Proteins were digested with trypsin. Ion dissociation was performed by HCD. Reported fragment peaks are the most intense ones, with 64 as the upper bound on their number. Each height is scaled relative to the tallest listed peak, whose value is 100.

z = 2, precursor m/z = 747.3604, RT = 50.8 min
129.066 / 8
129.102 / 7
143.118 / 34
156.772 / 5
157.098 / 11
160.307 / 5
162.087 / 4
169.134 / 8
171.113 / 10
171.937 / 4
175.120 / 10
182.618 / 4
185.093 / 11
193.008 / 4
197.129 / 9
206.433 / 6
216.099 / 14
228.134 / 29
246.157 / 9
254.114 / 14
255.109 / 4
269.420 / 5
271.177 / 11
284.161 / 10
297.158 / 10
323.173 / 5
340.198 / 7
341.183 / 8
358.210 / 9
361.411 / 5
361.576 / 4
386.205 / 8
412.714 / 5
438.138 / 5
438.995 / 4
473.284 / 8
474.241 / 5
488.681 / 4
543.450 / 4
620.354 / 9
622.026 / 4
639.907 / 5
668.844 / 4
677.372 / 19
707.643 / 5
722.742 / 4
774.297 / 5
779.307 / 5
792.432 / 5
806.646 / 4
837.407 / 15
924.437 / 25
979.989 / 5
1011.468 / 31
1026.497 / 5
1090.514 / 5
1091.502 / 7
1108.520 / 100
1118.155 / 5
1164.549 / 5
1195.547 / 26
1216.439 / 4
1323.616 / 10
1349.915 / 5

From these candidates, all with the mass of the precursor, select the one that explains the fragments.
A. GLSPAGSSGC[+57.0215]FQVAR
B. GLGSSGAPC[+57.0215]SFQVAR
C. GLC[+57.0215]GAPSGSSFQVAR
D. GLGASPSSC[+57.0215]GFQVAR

Choose D, GLGASPSSC[+57.0215]GFQVAR. Matches (b and y ions) = 9 for A, 7 for B, 6 for C and 14 for D.

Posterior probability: 99%
What each peak is:
mz,ion
175.120,y1
246.157,y2
473.284,y4
620.354,y5
677.372,y6
837.407,y7
924.437,y8
1011.468,y9
1108.520,y10
1195.547,y11
1323.616,y13
171.113,b2
228.134,b3
386.205,b5
1090.514,y10-H2O
1091.502,y10-NH3
143.118,a2
358.210,a5
129.066,int(GA)
157.098,int(SP-CO)
185.093,int(SP)
216.099,int(GAS)